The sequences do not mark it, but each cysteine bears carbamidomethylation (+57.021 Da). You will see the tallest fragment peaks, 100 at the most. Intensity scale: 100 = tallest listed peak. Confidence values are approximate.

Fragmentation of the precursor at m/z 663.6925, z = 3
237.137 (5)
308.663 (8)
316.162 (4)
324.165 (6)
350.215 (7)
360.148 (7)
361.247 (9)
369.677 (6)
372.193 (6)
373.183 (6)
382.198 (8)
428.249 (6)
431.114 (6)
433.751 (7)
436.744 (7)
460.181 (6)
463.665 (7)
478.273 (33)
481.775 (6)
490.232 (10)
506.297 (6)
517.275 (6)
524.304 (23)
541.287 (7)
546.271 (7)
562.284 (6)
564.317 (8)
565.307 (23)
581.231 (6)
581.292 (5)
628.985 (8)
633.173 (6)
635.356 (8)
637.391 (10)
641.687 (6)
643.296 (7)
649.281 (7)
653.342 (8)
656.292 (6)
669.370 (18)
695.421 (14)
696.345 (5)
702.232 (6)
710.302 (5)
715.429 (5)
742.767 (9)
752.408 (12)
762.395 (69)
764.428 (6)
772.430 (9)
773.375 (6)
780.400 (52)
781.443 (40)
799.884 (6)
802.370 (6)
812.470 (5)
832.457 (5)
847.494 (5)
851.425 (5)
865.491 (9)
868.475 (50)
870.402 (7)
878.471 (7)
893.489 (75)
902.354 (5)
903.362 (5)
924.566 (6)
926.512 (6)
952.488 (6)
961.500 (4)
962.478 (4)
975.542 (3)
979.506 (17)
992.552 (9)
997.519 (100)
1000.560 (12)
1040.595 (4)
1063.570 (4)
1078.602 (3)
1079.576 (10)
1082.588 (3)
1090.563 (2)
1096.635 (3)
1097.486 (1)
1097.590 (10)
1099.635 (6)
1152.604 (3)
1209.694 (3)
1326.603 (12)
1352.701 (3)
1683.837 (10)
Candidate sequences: {"VHIQSSQIVESSGLYTLK": "99%"}
PTMs: none; Calculated mass: 1988.0579 Da; Share of listed intensity explained: 59%; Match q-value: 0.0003; Protein: Cell surface glycoprotein MUC18 (Mcam, Q8R2Y2); Residues the ladder does not order: V1-H2, S12-G13, T16-K18
Annotation: 237.137: b2, 350.215: b3, 361.247: y3, 428.249: int SQIV, 478.273: b4, 506.297: y4-H2O, 524.304: y4, 565.307: b5, 637.391: y5, 669.370: y12 2+, 752.408: a7, 762.395: b7-H2O, 764.428: y7-NH3, 780.400: b7, 781.443: y7, 865.491: a8, 868.475: y8, 893.489: b8, 975.542: b9-NH3, 979.506: y9-H2O, 992.552: b9, 997.519: y9, 1079.576: y10-NH3, 1209.694: y11, 1352.701: b13

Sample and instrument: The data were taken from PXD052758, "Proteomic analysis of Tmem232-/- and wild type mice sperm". In terms of species, the sample is from Mus musculus. Sample conditions: material: sperm from caudal epididymis; time: 8 weeks old; multiplexed genotypes: Tmem232 knockout and wild type. The digest was prepared with trypsin. The instrument in this experiment was timsTOF Pro. These are deconvoluted peaks, so an ion of higher charge, the precursor included, can appear at its 1+ m/z.